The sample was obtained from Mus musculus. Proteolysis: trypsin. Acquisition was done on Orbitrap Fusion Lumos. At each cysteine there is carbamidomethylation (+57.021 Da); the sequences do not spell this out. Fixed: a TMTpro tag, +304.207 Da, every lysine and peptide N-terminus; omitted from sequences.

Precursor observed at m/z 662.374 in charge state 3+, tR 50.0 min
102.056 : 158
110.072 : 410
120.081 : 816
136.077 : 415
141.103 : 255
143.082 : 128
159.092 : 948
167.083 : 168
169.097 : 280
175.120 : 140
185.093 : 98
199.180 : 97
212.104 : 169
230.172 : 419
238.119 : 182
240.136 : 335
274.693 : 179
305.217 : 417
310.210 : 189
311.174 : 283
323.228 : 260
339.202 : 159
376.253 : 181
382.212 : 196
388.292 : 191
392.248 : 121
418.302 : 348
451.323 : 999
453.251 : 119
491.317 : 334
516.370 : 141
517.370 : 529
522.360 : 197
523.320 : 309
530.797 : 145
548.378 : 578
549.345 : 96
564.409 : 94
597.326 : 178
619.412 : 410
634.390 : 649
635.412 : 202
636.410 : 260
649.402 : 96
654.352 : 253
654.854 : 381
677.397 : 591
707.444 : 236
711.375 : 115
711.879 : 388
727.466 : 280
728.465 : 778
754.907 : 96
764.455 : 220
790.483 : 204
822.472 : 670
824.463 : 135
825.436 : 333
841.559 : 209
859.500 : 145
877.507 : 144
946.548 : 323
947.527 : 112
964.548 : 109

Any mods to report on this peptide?
None to report.

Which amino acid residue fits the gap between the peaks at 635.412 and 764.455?
Measured gap 129.043 versus residue mass 129.043: a match to glutamate (E).

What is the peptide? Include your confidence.
SVWLSSWAESPK (prob. 99%)

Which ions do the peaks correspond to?
451.323 = y1 | 548.378 = y2 | 274.693 = y2²⁺ | 635.412 = y3 | 764.455 = y4 | 654.854 = y9²⁺ | 392.248 = b1 | 491.317 = b2 | 677.397 = b3 | 790.483 = b4 | 877.507 = b5 | 964.548 = b6 | 859.500 = b5-H2O | 946.548 = b6-H2O | 649.402 = a3 | 102.056 = imm(E) | 159.092 = imm(W) | 305.217 = intact tag

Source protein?
SH3 and PX domain-containing protein 2A (Sh3pxd2a, O89032), residues 142 to 153.

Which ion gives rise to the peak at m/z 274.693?
m/z 274.693, ion y2²⁺, the last 2 residues (PK), charge 2+.

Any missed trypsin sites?
None.

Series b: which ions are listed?
b1, b2, b3, b4, b5 and b6.